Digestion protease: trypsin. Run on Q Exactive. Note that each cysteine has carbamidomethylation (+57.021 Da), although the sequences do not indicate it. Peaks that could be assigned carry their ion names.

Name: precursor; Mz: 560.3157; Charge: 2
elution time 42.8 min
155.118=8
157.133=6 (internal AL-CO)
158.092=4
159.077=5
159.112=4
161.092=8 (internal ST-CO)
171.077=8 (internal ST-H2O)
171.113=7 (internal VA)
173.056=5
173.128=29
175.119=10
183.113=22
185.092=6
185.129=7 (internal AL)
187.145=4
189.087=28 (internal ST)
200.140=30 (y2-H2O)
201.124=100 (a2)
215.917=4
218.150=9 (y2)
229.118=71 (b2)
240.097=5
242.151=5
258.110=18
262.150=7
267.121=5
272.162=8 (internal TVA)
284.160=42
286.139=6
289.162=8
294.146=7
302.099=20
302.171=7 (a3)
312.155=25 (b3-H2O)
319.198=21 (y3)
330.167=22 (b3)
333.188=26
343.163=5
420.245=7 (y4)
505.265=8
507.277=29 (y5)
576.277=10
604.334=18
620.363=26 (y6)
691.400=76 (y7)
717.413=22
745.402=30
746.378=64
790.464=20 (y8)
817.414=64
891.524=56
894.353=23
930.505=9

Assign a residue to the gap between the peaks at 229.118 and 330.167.
Delta = 101.049; match: threonine (T) (residue mass 101.048).

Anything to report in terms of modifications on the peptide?
No, none to report.

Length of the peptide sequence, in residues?
Number of residues: 11.

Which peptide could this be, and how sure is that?
VETVALSTTAK (very strong)

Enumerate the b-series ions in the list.
b2 and b3.

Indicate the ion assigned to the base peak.
Ion a2 is the peak at m/z 201.124: the first 2 residues (VE), charge 1+, minus CO.

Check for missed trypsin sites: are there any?
The peptide contains none.

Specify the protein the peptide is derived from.
26S proteasome regulatory subunit Rpn2 26S subunit, non-atpase (RPN2, B8LBP1, Thalassiosira pseudonana), residues 939 to 949 (shared; other genes: 1).